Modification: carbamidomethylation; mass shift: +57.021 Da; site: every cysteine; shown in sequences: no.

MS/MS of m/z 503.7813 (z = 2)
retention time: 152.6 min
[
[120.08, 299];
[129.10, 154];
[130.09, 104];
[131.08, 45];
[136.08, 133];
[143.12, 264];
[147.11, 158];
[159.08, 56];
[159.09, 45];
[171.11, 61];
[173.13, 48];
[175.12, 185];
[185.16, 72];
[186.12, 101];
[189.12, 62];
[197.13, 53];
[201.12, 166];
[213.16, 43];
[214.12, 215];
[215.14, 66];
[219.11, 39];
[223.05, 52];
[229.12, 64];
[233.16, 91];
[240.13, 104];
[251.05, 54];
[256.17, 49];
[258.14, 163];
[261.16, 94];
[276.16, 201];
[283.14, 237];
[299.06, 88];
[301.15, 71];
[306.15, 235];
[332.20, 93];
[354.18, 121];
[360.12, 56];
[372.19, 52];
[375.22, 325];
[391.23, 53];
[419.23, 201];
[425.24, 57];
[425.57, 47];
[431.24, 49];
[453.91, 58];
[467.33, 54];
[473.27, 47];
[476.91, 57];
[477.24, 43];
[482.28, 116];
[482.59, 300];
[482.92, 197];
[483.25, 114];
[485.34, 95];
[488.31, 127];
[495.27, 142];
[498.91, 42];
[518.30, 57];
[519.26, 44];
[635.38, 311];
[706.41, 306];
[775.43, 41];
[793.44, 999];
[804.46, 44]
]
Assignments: 147.11 -> y1 +K, 276.16 -> y2 +E, 375.22 -> y3 +V, 488.31 -> y4 +I, 635.38 -> y5 +F, 706.41 -> y6 +A, 793.44 -> y7 +S, 214.12 -> b2 +[Carbamyl]-GI, 301.15 -> b3 +S, 372.19 -> b4 +A, 519.26 -> b5 +F, 129.10 -> y1-H2O, 130.09 -> y1-NH3, 258.14 -> y2-H2O, 775.43 -> y7-H2O, 283.14 -> b3-H2O, 354.18 -> b4-H2O, 186.12 -> a2, 495.27 -> precursor-NH3²⁺, 131.08 -> int SA-CO, 159.08 -> int SA, 173.13 -> int IS-CO, 185.16 -> int IV-CO, 201.12 -> int IS, 213.16 -> int IV, 219.11 -> int AF, 229.12 -> int VE, 233.16 -> int FI-CO, 261.16 -> int FI, 306.15 -> int SAF, 332.20 -> int AFI, 419.23 -> int ISAF, 120.08 -> immonium F
Interpretation: [Carbamyl]-GISAFIVEK
Confidence: fairly confident, 90%
Formula: C46H75N11O14 | Precursor error: -1.4 ppm | Explained intensity: 67% | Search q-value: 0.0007 | Observed mass: 1005.548 Da

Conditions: The sample: organism: human gut microbiota; material: fecal microbes (stool). Protein cleavage by trypsin. Precursors were fragmented using HCD; instrument: Orbitrap Fusion.